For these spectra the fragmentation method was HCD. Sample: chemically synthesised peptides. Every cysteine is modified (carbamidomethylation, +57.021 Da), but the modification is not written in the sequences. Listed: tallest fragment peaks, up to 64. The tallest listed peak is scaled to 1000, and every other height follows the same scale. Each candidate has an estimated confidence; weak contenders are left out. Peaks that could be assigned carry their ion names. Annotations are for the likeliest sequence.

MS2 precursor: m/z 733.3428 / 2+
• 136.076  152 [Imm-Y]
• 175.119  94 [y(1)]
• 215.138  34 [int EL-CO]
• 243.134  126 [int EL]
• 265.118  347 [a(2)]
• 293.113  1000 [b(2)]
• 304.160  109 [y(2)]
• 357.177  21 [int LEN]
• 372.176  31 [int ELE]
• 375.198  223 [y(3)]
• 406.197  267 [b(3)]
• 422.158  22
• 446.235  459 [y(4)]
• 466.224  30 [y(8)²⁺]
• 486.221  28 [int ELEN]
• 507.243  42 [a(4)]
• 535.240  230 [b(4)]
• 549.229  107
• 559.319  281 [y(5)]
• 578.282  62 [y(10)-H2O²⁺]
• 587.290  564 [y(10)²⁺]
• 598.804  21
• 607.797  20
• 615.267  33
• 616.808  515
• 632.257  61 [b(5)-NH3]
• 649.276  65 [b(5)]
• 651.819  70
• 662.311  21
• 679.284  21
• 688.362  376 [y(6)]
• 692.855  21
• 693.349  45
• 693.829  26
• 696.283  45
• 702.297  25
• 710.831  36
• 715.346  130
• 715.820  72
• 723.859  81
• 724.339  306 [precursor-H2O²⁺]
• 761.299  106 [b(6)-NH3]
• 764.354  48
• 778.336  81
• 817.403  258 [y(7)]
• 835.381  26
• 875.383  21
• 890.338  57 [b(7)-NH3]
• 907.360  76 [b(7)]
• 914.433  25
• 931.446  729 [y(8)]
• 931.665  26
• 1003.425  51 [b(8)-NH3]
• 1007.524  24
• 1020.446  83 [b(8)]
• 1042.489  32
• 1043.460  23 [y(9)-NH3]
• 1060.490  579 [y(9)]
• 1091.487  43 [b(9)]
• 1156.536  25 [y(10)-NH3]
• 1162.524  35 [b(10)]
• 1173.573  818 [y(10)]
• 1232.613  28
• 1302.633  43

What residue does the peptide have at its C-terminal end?
Residue: arginine (R).

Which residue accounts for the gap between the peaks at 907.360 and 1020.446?
For a gap of 113.086, the match is leucine or isoleucine (L/I), with residue mass 113.084.

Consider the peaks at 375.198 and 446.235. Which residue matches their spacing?
The gap amounts to 71.037; the matching residue is alanine (A) at residue mass 71.037.

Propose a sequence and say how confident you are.
  YELENEEIAAER (near certain, 99%)

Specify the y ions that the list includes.
y1, y2, y3, y4, y5, y6, y7, y8, y9 and y10.